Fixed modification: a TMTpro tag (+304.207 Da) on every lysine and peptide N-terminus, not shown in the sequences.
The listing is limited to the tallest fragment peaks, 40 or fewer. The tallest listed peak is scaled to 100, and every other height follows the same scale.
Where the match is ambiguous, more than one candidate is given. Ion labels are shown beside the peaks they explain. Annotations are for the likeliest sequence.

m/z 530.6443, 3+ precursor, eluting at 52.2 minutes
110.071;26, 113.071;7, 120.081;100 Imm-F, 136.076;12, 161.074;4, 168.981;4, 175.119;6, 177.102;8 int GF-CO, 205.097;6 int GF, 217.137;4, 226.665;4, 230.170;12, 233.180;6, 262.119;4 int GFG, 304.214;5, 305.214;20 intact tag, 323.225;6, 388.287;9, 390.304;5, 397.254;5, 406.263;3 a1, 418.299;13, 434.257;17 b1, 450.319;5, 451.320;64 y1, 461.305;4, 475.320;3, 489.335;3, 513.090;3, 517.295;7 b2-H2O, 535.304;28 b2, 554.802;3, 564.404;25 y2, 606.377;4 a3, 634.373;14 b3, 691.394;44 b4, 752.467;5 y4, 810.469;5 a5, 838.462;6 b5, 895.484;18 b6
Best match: ETVGFGMLK
Assignment confidence: 0.99
Close rivals: n/a
PTMs: only the fixed ones
Elemental formula: C60[13C]14H122N12[15N]4O19S
Theoretical neutral mass: 1588.9144 Da
Matched intensity: 71%
Bond coverage: 8 of 8
Organism: Homo sapiens
Stretches of unproven order: none

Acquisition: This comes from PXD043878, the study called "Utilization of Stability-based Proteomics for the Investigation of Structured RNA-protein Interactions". The sample was obtained from Homo sapiens. Conditions of this sample: strain: LNCaP; material: nuclear lysate. Proteins were digested with trypsin. Tandem mass spectra were obtained on Orbitrap Exploris 480 by means of HCD fragmentation.